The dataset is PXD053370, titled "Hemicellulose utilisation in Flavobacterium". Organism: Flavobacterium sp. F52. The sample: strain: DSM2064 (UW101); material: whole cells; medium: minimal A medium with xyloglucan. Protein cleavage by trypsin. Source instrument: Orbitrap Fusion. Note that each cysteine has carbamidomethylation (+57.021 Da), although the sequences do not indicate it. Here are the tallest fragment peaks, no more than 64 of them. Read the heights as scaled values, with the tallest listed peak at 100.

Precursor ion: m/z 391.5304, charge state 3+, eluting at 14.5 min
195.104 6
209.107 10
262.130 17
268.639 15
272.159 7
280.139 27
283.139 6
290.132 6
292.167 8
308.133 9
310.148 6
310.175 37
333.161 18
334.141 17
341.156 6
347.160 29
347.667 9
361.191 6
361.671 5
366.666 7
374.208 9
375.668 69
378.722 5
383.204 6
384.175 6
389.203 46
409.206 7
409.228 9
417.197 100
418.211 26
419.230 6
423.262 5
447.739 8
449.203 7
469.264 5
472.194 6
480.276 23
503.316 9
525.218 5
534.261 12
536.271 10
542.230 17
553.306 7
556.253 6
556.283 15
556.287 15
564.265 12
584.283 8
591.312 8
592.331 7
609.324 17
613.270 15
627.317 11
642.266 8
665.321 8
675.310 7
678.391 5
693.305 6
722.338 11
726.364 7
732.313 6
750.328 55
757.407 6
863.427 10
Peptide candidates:
#1 HAAHFEGIYK	99%
Elemental formula: C55H77N15O14; Intensity explained: 58%; Cleavages seen: 7 of 9; Protein match: Bifunctional aspartokinase/homoserine dehydrogenase 1 (thrA_1, A0AAC9CX52); Protein positions: 725-734; Order taken from the database: H1-A2, Y9-K10
Interpreted peaks:
* 209.107 = b(2)
* 262.130 = b(3)-H2O
* 280.139 = b(3)
* 310.175 = y(2)
* 334.141 = FEG internal
* 347.160 = b(6)^2+
* 366.666 = b(7)-H2O^2+
* 375.668 = b(7)^2+
* 389.203 = a(4)
* 417.197 = b(4)
* 423.262 = y(3)
* 480.276 = y(4)
* 536.271 = a(5)
* 564.265 = b(5)
* 591.312 = y(5)-H2O
* 609.324 = y(5)
* 693.305 = b(6)
* 722.338 = a(7)
* 732.313 = b(7)-H2O
* 750.328 = b(7)
* 863.427 = b(8)